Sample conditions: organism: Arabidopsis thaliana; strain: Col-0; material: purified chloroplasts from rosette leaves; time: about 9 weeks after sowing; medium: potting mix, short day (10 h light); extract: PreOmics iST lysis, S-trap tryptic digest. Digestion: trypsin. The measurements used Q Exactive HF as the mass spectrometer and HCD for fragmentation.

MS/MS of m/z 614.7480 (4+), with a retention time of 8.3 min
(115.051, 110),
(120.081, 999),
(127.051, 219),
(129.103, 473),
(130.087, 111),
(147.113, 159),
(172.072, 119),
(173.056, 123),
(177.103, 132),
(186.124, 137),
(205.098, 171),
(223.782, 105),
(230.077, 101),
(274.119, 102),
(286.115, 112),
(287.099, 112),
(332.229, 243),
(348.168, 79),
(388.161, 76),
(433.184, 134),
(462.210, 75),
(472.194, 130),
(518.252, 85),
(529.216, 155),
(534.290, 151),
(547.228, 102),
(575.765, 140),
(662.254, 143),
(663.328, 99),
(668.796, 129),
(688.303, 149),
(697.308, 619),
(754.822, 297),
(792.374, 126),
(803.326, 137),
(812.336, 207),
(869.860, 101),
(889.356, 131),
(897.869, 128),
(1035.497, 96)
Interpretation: FGGGGGGGDGNDDGGEDDKEESDGKK, near certain, 99%
Mods: none | Error: -0.6 ppm | Bonds covered: 15 of 25 | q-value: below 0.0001 | Measured neutral mass: 2454.963 Da | Order taken from the database: F1-G2, G10-N11, G15-E16, D18-K19, S22-D23, G24-K25
Ions assigned: 147.11 (y1), 332.23 (y3), 534.29 (y5), 663.33 (y6), 792.37 (y7), 1035.50 (y9), 518.25 (y9²⁺), 575.77 (y10²⁺), 668.80 (y12²⁺), 697.31 (y13²⁺), 754.82 (y14²⁺), 812.34 (y15²⁺), 897.87 (y17²⁺), 205.10 (b2), 433.18 (b6), 547.23 (b8), 662.25 (b9), 129.10 (y1-H2O), 130.09 (y1-NH3), 688.30 (y13-H2O²⁺), 803.33 (y15-H2O²⁺), 889.36 (y17-NH3²⁺), 472.19 (b7-H2O), 529.22 (b8-H2O), 177.10 (a2), 115.05 (internal GG), 172.07 (internal GN), 173.06 (internal GD), 186.12 (internal GK), 230.08 (internal ND), 287.10 (internal DGN), 120.08 (F immonium)